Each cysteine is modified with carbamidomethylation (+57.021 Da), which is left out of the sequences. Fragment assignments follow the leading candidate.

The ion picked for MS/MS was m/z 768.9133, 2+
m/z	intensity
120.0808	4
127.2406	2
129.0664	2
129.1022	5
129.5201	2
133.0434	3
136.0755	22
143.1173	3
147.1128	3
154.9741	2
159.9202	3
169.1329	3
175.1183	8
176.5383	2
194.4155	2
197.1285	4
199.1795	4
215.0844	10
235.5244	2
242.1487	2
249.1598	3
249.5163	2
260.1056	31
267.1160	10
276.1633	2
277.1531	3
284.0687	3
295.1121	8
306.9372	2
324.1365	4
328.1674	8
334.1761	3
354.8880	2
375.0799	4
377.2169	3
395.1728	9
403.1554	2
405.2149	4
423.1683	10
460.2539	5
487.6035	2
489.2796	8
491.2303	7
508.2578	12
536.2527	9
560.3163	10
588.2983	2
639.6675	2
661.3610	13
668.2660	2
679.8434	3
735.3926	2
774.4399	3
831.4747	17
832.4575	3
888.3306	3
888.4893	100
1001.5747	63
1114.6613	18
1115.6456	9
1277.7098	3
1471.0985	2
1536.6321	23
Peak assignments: 129.0664 [b2]; 136.0755 [immonium Y]; 175.1183 [y1]; 249.1598 [int(YL-CO)]; 260.1056 [b3]; 267.1160 [int(MY-CO)]; 276.1633 [y2]; 277.1531 [int(YL)]; 295.1121 [int(MY)]; 395.1728 [a4]; 423.1683 [b4]; 489.2796 [y5]; 508.2578 [a5]; 536.2527 [b5]; 560.3163 [y6]; 661.3610 [y7]; 774.4399 [y8]; 831.4747 [y9]; 888.4893 [y10]; 1001.5747 [y11]; 1114.6613 [y12]; 1277.7098 [y13]
Likeliest peptide: GAMYLLGGLTAGGVTR (99%)
Mods: none
Protein match: Multiple epidermal growth factor-like domains protein 8 (MEGF8, Q7Z7M0)
Location: 1579-1594
Taxon: Homo sapiens
Precursor neutral mass: 1535.812 Da
Order taken from the database: G1-A2, G12-V14

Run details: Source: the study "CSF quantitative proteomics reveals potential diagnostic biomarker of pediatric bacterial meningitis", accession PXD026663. The origin of the sample is Homo sapiens. Label-free proteomics of cerebrospinal fluid from children with bacterial meningitis, viral meningitis and non-infected hospital controls. The aim is to find proteins that distinguish bacterial meningitis from the other groups as diagnostic biomarkers. Recorded for this sample: material: cerebrospinal fluid. Digested with trypsin. Instrument for these spectra: Q Exactive. Fragment m/z values are singly charged equivalents where a charge could be assigned, and as recorded otherwise.